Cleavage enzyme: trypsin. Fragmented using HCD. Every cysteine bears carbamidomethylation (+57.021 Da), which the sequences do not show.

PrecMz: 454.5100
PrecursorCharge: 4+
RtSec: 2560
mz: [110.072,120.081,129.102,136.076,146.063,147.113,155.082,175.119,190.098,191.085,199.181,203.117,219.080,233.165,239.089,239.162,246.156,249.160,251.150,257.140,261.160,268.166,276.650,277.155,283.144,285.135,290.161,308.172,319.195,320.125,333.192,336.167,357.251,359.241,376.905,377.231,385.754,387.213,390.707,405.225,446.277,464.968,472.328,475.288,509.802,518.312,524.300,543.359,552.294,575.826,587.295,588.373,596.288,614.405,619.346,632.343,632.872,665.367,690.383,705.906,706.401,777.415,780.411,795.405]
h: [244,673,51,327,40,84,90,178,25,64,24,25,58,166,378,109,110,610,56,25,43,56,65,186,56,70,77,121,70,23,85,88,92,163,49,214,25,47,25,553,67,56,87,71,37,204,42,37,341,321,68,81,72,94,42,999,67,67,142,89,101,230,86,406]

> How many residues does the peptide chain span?
16 residues in total.

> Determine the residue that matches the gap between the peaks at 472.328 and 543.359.
That is a gap of 71.031, so it matches alanine (A) (residue mass 71.037).

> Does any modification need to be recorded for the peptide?
None to report.

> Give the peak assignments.
175.12 [y1 +R], 246.16 [y2 +A], 359.24 [y3 +I], 472.33 [y4 +L], 543.36 [y5 +A], 614.41 [y6 +A], 385.75 [y7^2 +R], 518.31 [y9^2 +QH], 575.83 [y10^2 +D], 705.91 [y12^2 +FI], 155.08 [b2 +PG], 268.17 [b3 +L], 405.23 [b4 +H], 203.12 [b4^2], 552.29 [b5 +F], 276.65 [b5^2], 333.19 [b6^2 +I], 780.41 [b7 +D], 390.71 [b7^2], 509.80 [y9-NH3^2], 387.21 [b4-H2O], 377.23 [a4], 524.30 [a5], 233.17 [int FI-CO], 251.15 [int LH], 257.14 [int HF-CO], 261.16 [int FI], 285.14 [int HF], 308.17 [int GLH], 110.07 [imm H], 120.08 [imm F], 706.40 [y12^2 13C]

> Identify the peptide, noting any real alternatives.
PGLHFIDQHRAALIAR (99%)

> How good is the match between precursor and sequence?
theoretical_mz=454.5089; error=+2.5 ppm.

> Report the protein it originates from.
Apoptosis-associated speck-like protein containing a CARD (PYCARD, Q9ULZ3), residues 110 to 125.

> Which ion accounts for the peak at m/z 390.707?
The ion at m/z 390.707 is b7^2, corresponding to the first 7 residues (PGLHFID), charge 2+.